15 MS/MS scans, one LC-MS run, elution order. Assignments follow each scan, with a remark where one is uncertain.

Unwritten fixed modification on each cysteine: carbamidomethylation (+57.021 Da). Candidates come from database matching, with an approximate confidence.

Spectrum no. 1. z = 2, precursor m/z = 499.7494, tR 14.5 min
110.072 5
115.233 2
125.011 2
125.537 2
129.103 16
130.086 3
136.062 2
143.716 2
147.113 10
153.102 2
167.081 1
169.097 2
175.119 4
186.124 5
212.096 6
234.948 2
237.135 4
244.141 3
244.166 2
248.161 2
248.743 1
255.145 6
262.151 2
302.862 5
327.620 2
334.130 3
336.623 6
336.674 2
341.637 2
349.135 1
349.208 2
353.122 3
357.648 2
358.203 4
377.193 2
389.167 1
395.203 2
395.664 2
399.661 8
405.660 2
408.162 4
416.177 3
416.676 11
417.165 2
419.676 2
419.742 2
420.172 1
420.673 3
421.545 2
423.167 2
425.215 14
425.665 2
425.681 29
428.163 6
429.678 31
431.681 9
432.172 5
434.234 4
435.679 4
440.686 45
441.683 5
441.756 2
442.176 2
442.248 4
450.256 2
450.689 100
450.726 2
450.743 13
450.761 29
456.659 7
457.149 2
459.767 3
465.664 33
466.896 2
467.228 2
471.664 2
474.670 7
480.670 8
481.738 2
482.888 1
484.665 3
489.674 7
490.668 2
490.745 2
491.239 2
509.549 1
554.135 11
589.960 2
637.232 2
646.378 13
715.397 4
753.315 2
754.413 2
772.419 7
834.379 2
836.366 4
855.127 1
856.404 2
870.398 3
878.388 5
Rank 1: KGS[+79.9663]PVTTTK - 95%
Assignments: {"129.103": "y1-18", "130.086": "y1-17", "147.113": "y1", "169.097": "b2-17", "186.124": "b2", "248.161": "y2", "255.145": "b3-98", "349.208": "y3", "353.122": "b3", "358.203": "y7-98^2", "450.256": "y4", "450.761": "precursor-98^2", "490.745": "precursor-18^2", "491.239": "precursor-17^2", "646.378": "y6", "715.397": "y7-98", "754.413": "b8-98", "772.419": "y8-98", "834.379": "b8-18", "870.398": "y8"}

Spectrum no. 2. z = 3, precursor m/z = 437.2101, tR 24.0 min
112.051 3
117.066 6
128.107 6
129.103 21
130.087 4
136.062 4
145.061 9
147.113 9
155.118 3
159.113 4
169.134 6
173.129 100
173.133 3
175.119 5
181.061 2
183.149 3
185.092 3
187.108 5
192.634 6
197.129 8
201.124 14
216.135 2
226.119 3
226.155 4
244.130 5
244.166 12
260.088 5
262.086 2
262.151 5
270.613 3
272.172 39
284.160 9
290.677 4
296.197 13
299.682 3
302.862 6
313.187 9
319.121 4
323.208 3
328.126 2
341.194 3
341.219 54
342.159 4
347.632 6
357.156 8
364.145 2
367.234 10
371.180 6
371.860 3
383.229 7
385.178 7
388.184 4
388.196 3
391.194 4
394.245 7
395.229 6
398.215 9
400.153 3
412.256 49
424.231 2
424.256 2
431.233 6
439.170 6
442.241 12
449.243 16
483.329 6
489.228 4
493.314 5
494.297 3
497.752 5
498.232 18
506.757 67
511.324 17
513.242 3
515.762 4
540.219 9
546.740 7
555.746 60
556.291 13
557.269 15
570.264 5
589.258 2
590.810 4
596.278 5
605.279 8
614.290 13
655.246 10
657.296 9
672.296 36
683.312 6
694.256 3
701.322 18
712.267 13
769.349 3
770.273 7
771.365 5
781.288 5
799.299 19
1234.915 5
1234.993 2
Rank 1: KSPVVSGDTS[+79.9663]PR - 98%
Assignments: {"175.119": "y1", "216.135": "b2", "226.119": "int VSG-18", "244.130": "int VSG", "260.088": "int SGD", "270.613": "y4^2", "272.172": "y2", "284.160": "int SPV", "290.677": "b6-18^2", "296.197": "int PVV", "299.682": "b6^2", "313.187": "b3", "319.121": "y5-18^2", "328.126": "y5^2", "341.194": "y3-98", "347.632": "y6-18^2", "383.229": "int SPVV", "394.245": "b4-18", "395.229": "b4-17", "400.153": "y7^2", "412.256": "b4", "439.170": "y3", "442.241": "y4-98", "483.329": "a5", "493.314": "b5-18", "494.297": "b5-17", "511.324": "b5", "540.219": "y4", "557.269": "y5-98", "614.290": "y6-98", "655.246": "y5", "694.256": "y6-18", "701.322": "y7-98", "712.267": "y6", "781.288": "y7-18", "799.299": "y7"}

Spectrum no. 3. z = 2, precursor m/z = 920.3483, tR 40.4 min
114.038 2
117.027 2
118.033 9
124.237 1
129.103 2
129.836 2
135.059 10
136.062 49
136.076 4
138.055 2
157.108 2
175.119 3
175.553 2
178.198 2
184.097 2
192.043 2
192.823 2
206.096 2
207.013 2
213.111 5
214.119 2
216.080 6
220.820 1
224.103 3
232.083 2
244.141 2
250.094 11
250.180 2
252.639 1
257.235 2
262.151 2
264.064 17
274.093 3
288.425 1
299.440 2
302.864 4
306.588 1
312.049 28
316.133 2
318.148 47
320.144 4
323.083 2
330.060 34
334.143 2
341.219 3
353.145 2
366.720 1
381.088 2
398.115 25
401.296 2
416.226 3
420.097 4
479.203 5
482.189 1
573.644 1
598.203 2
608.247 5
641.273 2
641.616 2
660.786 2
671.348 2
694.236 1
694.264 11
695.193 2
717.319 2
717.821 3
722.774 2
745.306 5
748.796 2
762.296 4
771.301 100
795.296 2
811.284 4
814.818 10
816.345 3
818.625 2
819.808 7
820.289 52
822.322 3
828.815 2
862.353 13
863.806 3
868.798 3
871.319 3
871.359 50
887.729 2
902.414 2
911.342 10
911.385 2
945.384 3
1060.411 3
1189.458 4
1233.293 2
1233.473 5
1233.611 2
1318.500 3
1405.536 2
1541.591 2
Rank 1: LSPGS[+79.9663]EEDEAHEGCSR - 99%
Assignments: {"157.108": "y1-18", "175.119": "y1", "244.141": "y2-18", "262.151": "y2", "479.203": "y4", "608.247": "y5", "694.264": "y12-98^2", "695.193": "int PGS[+79.9663]EED", "722.774": "y13-98^2", "745.306": "y6", "771.301": "y14-98^2", "811.284": "y14-18^2", "814.818": "y15-98^2", "816.345": "y7", "820.289": "y14^2", "863.806": "y15^2", "871.359": "precursor-98^2", "911.342": "precursor-18^2", "945.384": "y8", "1060.411": "y9", "1189.458": "y10", "1318.500": "y11", "1541.591": "y14-98"}

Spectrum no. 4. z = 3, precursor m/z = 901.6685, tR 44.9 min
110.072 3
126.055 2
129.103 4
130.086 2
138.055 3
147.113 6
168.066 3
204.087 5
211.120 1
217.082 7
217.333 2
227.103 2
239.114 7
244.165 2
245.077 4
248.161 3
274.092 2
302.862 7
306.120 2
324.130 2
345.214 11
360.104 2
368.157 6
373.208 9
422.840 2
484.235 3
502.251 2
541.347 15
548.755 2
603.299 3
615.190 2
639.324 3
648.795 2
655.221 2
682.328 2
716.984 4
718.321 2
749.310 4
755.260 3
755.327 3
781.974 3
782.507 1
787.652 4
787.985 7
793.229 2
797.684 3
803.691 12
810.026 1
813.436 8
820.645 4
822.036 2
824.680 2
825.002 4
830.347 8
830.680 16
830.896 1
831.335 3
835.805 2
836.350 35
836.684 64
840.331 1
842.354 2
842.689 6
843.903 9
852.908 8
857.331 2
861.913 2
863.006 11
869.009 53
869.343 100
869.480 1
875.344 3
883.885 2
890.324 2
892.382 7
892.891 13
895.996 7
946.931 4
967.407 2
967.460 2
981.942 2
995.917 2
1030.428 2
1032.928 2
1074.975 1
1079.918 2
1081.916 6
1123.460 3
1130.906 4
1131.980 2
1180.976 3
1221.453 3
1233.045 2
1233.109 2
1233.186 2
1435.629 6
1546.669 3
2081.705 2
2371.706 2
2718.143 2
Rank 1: DEDGES[+79.9663]GGQRS[+79.9663]EAEEGEVRT[+79.9663]PTK - 98%
Assignments: {"129.103": "y1-18", "130.086": "y1-17", "147.113": "y1", "217.082": "a2", "245.077": "b2", "248.161": "y2", "345.214": "y3", "360.104": "b3", "484.235": "y8^2", "548.755": "y9^2", "615.190": "b6-98", "648.795": "y11^2", "655.221": "b12-98^2", "682.328": "y5", "755.260": "b14-98^2", "781.974": "y20^3", "869.009": "precursor-98^3", "869.343": "precursor-98^3 isotope", "869.480": "y8-98", "895.996": "precursor-17^3", "946.931": "y17-98^2", "967.407": "y16^2", "967.460": "y8", "995.917": "y17^2", "1030.428": "y18-98^2", "1123.460": "y20-98^2", "1130.906": "b20-98^2", "1180.976": "y21-98^2", "1221.453": "y21-17^2"}

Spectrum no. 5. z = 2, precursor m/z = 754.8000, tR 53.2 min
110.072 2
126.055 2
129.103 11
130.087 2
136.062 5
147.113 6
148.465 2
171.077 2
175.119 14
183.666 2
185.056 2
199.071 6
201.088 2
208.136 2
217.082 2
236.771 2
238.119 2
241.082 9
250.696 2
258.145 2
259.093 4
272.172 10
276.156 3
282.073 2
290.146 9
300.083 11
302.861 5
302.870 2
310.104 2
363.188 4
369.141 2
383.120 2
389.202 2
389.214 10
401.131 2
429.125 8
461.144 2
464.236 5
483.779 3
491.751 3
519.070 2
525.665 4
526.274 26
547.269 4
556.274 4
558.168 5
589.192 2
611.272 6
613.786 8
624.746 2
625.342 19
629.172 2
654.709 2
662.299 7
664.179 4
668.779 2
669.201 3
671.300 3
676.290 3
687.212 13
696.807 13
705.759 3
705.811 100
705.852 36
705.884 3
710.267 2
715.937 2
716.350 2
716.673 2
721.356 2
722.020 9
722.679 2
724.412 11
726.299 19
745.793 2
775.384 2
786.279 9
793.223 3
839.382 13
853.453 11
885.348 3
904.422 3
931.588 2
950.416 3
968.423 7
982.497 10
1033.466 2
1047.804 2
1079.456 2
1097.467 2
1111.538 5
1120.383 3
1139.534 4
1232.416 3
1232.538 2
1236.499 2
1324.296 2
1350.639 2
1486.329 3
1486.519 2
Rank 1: S[+79.9663]DDEEEVVHVDR - 99%
Assignments: {"110.072": "immonium H", "175.119": "y1", "185.056": "b2-98", "241.082": "int EE-18", "259.093": "int EE", "290.146": "y2", "300.083": "b3-98", "389.214": "y3", "429.125": "b4-98", "491.751": "y8^2", "526.274": "y4", "547.269": "y9-18^2", "556.274": "y9^2", "558.168": "b5-98", "613.786": "y10^2", "625.342": "y5", "662.299": "y11-18^2", "671.300": "y11^2", "687.212": "b6-98", "705.811": "precursor-98^2", "724.412": "y6", "745.793": "precursor-18^2", "786.279": "b7-98", "853.453": "y7", "885.348": "b8-98", "982.497": "y8", "1111.538": "y9", "1120.383": "b9", "1236.499": "b11-98"}

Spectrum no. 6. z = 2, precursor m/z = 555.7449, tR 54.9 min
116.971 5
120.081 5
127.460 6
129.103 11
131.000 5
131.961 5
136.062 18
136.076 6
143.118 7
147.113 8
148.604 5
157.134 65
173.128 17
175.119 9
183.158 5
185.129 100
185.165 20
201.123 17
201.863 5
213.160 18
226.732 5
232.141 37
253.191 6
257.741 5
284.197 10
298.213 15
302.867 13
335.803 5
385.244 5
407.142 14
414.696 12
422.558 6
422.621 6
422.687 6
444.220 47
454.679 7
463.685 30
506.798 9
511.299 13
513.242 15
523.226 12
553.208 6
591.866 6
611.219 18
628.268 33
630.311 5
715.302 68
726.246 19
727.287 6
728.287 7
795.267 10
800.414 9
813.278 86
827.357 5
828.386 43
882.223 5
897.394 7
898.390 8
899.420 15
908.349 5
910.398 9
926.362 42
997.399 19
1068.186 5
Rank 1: LALSDS[+79.9663]PDGR - 99%
Assignments: {"157.134": "a2", "173.128": "int LS-28", "175.119": "y1", "185.129": "b2", "201.123": "int LS", "232.141": "y2", "298.213": "b3", "385.244": "b4", "407.142": "y7^2", "414.696": "y8-98^2", "444.220": "y4", "454.679": "y8-18^2", "463.685": "y8^2", "513.242": "y5-98", "611.219": "y5", "628.268": "y6-98", "715.302": "y7-98", "726.246": "y6", "795.267": "y7-18", "813.278": "y7", "828.386": "y8-98", "899.420": "y9-98", "908.349": "y8-18", "926.362": "y8", "997.399": "y9"}

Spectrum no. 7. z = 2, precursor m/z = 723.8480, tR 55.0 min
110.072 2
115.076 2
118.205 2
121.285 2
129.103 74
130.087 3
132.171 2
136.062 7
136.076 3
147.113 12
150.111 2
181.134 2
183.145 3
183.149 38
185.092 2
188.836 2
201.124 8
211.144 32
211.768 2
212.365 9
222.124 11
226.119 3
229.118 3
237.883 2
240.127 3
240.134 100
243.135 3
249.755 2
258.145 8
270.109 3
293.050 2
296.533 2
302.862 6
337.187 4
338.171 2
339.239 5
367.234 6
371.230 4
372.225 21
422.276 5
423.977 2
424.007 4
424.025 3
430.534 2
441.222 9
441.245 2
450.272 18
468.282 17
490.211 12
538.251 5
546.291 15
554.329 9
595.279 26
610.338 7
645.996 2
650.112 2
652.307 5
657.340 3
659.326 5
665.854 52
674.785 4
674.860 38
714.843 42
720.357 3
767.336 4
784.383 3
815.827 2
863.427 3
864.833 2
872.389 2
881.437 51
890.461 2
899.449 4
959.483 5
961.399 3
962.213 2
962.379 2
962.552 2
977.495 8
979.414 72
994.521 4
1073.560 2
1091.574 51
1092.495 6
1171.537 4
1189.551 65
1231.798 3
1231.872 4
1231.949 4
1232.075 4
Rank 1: EKPLPDDIS[+79.9663]PQK - 99%
Assignments: {"129.103": "y1-18", "130.087": "y1-17", "147.113": "y1", "183.149": "int PL-28", "201.124": "int DI-28", "211.144": "int PL", "226.119": "int PQ", "229.118": "int DI", "240.134": "b2-18", "258.145": "b2", "337.187": "b3-18", "338.171": "b3-17", "339.239": "int KPL", "372.225": "y3", "441.222": "y8-98^2", "441.245": "y4-98", "450.272": "b4-18", "468.282": "b4", "490.211": "y8^2", "538.251": "int PLPDD", "546.291": "y10-98^2", "554.329": "y5-98", "595.279": "y10^2", "610.338": "y11-98^2", "652.307": "y5", "659.326": "y11^2", "674.860": "precursor-98^2", "714.843": "precursor-18^2", "767.336": "y6", "784.383": "y7-98", "881.437": "y8-98", "890.461": "b8-18", "961.399": "y8-18", "962.379": "y8-17", "977.495": "b9-98", "979.414": "y8", "994.521": "y9-98", "1091.574": "y10-98", "1092.495": "y9", "1171.537": "y10-18", "1189.551": "y10"}

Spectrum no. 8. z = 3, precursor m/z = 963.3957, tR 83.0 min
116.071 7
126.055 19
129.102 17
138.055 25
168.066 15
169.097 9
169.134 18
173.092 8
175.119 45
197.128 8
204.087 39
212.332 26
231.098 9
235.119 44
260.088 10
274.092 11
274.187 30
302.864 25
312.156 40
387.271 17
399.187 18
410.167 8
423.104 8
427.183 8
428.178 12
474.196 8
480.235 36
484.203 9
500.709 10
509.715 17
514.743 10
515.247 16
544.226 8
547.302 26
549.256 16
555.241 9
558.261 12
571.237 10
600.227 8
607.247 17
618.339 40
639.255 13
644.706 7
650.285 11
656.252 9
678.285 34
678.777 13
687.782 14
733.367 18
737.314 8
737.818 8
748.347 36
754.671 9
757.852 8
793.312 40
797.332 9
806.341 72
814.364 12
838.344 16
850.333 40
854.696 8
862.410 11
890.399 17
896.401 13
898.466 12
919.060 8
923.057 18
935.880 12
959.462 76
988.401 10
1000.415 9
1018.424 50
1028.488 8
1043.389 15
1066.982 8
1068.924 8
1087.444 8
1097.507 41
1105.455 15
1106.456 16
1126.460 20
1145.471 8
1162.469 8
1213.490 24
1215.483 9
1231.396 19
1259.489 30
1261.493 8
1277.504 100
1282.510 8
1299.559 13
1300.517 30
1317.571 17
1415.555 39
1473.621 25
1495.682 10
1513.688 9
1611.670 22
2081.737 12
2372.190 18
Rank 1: HPGDEAAN[+0.9840]GPASGDPVDSSS[+79.9663]PEDACIVR - 90%
Assignments: {"169.097": "int PA", "169.134": "int PV-28", "175.119": "y1", "197.128": "int PV", "204.087": "b4^2", "235.119": "b2", "260.088": "int SGD", "274.187": "y2", "312.156": "int DPV", "387.271": "y3", "399.187": "int PVDS", "427.183": "int DPVD", "428.178": "int PASGD", "474.196": "b10^2", "480.235": "y8^2", "500.709": "b11-18^2", "509.715": "b11^2", "514.743": "y9-98^2", "544.226": "b12-18^2", "547.302": "y4", "558.261": "y10-98^2", "607.247": "b6", "618.339": "y5", "639.255": "b14^2", "650.285": "a7", "678.285": "b7", "678.777": "b15-18^2", "687.782": "b15^2", "733.367": "y6", "737.314": "b16^2", "737.818": "b16^2 isotope", "793.312": "b8", "797.332": "y14-18^2", "806.341": "y14^2", "838.344": "b18^2", "850.333": "b9", "862.410": "y7", "935.880": "y17^2", "959.462": "y8", "1000.415": "b11-18", "1018.424": "b11", "1028.488": "y9-98", "1087.444": "b12-18", "1105.455": "b12", "1106.456": "b12 isotope", "1126.460": "y9", "1162.469": "b13", "1213.490": "y10", "1259.489": "b14-18", "1277.504": "b14", "1282.510": "y11-18", "1300.517": "y11", "1317.571": "y12-98", "1415.555": "y12", "1473.621": "b16", "1513.688": "y14-98", "1611.670": "y14"}

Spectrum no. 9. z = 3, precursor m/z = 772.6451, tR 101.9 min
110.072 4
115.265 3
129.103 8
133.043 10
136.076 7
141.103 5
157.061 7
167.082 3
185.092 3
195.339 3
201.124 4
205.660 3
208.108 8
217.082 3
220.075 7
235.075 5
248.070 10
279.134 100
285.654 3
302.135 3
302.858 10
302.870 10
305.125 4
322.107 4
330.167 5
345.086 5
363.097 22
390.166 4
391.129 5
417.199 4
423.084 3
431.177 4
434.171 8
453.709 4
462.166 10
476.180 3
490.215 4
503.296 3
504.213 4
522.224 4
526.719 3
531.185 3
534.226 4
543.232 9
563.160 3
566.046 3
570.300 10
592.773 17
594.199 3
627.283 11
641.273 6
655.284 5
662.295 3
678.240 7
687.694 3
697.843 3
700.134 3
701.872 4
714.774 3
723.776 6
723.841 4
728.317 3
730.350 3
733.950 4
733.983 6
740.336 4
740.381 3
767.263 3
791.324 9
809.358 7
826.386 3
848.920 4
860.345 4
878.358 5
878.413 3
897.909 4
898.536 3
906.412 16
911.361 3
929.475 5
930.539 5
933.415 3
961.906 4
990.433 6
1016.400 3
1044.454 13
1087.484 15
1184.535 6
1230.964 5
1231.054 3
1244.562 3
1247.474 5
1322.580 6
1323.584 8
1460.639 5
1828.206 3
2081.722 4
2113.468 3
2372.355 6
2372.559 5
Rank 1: CSDVSELSSS[+79.9663]PPGPYHQEPY - 95%
Assignments: {"110.072": "immonium H", "133.043": "a1", "136.076": "immonium Y", "201.124": "int LS", "217.082": "int SE", "220.075": "a2", "248.070": "b2", "279.134": "y2", "302.135": "int SDV", "330.167": "int SEL", "345.086": "b3-18", "363.097": "b3", "390.166": "y3-18", "417.199": "int SELS", "431.177": "int DVSE", "434.171": "a4", "462.166": "b4", "531.185": "b5-18", "592.773": "y10^2", "627.283": "y11-98^2", "655.284": "y5-18", "678.240": "b6", "791.324": "b7", "860.345": "b8-18", "878.358": "b8", "933.415": "y7", "990.433": "y8", "1087.484": "y9", "1184.535": "y10"}

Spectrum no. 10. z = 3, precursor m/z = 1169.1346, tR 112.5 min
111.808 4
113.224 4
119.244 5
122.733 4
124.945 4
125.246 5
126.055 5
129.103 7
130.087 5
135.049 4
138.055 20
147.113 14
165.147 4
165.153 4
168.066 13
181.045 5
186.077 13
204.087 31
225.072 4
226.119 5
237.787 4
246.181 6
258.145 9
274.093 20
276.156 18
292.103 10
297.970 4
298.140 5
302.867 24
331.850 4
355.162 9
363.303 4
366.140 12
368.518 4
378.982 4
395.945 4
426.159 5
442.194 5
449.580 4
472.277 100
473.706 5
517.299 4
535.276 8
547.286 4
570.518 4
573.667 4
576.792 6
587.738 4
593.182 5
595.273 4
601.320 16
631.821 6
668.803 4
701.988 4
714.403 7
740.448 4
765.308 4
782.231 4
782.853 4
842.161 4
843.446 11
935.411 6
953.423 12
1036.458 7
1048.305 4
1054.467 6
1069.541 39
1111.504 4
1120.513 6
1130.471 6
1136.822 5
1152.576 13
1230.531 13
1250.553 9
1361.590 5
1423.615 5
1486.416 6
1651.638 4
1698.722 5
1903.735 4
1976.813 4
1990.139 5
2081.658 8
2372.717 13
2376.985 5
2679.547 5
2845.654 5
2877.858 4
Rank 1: GPAESPDEGITTT[+79.9663]EGEGECEQT[+79.9663]PEELEPVEK at M+1 - 60% / GPAESPDEGITT[+79.9663]TEGEGECEQT[+79.9663]PEELEPVEK at M+1 - 35%
Assignments (first sequence): {"129.103": "y1-18", "130.087": "y1-17", "147.113": "y1", "226.119": "b3", "258.145": "y2-18", "276.156": "y2", "298.140": "int PAE", "355.162": "b4", "442.194": "b5", "472.277": "y4", "535.276": "y9^2", "576.792": "y10-98^2", "601.320": "y5", "714.403": "y6", "765.308": "b8-18", "843.446": "y7", "935.411": "b10-18", "953.423": "b10", "1036.458": "b11-18", "1054.467": "b11", "1069.541": "y9", "1152.576": "y10-98", "1250.553": "y10", "1361.590": "y11-17", "1651.638": "b16"}

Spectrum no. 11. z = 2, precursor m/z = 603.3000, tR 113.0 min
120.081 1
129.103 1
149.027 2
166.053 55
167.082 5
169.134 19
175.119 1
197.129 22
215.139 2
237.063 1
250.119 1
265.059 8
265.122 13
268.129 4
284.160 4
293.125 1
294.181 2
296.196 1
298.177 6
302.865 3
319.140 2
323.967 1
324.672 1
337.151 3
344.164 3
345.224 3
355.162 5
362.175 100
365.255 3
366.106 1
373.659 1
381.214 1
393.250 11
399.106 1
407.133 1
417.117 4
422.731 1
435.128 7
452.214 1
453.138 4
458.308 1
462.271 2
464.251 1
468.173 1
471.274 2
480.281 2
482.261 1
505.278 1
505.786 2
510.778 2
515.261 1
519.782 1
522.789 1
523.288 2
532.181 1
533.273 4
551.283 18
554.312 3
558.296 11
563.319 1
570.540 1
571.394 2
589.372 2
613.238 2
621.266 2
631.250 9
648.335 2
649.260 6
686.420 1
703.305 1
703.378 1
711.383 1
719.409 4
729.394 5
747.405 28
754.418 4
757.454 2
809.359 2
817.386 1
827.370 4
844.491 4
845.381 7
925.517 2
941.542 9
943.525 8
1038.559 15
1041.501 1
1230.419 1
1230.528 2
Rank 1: PS[+79.9663]PSADLLGLR - 90%
Assignments: {"167.082": "b2-98", "175.119": "y1", "237.063": "a2", "265.059": "b2", "345.224": "y3", "458.308": "y4", "462.271": "y9-18^2", "471.274": "y9^2", "505.786": "y10-98^2", "554.312": "precursor-98^2", "571.394": "y5", "686.420": "y6", "757.454": "y7", "844.491": "y8", "941.542": "y9"}

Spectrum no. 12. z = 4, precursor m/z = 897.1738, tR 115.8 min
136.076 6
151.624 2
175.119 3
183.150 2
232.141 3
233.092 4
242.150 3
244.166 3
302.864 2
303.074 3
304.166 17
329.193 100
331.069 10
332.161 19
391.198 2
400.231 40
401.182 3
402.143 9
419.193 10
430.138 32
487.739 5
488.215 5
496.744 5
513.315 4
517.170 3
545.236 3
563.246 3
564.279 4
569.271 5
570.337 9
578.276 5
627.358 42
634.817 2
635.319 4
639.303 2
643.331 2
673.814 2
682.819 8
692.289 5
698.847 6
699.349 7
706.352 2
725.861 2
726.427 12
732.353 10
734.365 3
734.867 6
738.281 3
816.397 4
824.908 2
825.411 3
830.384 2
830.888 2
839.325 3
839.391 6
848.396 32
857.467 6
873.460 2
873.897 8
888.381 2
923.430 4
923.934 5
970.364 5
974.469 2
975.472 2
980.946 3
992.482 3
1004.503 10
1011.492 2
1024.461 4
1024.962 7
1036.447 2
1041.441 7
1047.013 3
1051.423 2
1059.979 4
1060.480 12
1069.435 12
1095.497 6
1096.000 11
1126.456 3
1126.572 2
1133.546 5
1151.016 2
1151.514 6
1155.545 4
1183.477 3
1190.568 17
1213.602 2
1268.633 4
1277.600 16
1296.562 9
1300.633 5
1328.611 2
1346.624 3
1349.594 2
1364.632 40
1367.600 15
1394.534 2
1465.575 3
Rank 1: PLGEHQTQTYLQAASDVPVGHSLDPAANYNS[+79.9663]PK - 80% / PLGEHQTQTYLQAASDVPVGHSLDPAANY[+79.9663]NSPK - 5%
Assignments (first sequence): {"136.076": "immonium Y", "183.150": "a2", "244.166": "y2", "487.739": "b9-18^2", "496.744": "b9^2", "569.271": "b10-18^2", "578.276": "b10^2", "634.817": "b11^2", "698.847": "b12^2", "699.349": "b12^2 isotope", "734.365": "b13^2", "734.867": "b13^2 isotope", "824.908": "y16-98^2", "825.411": "y16-98^2 isotope", "830.384": "y30^4", "873.897": "y16^2", "923.430": "y17^2", "923.934": "y17^2 isotope", "974.469": "b9-18", "980.946": "y18^2", "992.482": "b9", "1024.461": "y19^2", "1024.962": "y19^2 isotope", "1041.441": "y9", "1047.013": "b20^2", "1059.979": "y20^2", "1095.497": "y21^2", "1096.000": "y21^2 isotope", "1151.016": "y22-17^2", "1151.514": "y22-17^2 isotope", "1155.545": "b10", "1268.633": "b11"}

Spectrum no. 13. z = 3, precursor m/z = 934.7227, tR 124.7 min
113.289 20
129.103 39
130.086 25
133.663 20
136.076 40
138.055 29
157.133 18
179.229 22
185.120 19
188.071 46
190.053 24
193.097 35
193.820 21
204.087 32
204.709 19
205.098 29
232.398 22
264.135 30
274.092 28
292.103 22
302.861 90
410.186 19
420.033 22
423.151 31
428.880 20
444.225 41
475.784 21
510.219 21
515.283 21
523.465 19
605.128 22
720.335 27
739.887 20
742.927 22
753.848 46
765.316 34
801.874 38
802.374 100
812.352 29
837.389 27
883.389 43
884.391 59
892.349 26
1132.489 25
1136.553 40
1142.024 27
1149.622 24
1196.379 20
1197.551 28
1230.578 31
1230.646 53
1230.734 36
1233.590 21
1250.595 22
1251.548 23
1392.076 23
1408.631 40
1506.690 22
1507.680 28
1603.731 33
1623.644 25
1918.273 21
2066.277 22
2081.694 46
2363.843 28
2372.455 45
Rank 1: GYDSGPEGGAAAS[+79.9663]PPPDAELAACHPAAW - 85% / none of these - 15%
Assignments: {"136.076": "immonium Y", "193.097": "a2", "205.098": "y1", "423.151": "b4", "444.225": "y4", "801.874": "y15^2", "812.352": "y7", "883.389": "y8", "1408.631": "y13"}

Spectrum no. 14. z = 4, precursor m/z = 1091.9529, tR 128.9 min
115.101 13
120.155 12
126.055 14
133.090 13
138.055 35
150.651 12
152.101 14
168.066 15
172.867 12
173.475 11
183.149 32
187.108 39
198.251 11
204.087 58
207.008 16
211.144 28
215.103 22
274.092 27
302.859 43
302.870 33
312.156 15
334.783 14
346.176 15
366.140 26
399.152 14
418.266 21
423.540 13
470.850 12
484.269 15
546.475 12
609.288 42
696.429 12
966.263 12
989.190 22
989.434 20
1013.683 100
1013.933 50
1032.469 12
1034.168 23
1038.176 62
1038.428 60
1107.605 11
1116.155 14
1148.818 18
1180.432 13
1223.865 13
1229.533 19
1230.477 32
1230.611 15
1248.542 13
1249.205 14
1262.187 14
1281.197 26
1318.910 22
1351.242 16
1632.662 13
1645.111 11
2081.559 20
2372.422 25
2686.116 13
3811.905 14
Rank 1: no reliable match

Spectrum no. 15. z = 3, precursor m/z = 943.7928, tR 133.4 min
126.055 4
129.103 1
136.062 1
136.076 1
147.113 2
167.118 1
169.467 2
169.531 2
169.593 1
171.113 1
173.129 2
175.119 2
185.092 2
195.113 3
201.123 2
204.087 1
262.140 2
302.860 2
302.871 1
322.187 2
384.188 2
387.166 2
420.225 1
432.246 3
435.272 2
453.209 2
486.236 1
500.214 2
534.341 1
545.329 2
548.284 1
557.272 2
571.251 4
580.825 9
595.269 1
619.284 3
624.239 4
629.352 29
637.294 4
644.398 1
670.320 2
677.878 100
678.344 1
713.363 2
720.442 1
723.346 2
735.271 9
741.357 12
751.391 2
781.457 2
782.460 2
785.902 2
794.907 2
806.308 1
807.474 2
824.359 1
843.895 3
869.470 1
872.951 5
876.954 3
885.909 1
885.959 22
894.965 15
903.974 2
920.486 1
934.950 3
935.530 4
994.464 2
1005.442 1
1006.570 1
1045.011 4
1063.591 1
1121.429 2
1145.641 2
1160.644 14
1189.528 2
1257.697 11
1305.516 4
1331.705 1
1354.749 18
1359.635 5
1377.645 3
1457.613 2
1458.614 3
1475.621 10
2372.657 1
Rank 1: unidentified

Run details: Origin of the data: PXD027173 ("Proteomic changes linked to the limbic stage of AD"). Sampled organism(s): Homo sapiens. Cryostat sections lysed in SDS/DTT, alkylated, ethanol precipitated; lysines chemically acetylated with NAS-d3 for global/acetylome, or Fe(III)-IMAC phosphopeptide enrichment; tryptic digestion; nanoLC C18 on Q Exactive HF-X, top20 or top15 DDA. Experimental condition: material: brain tissue, entorhinal cortex; clinical group: Alzheimer's disease (Braak stage III-IV); extract: Fe(III)-IMAC phosphopeptide enrichment. Enzyme used for proteolysis: trypsin. The data were collected using HCD fragmentation.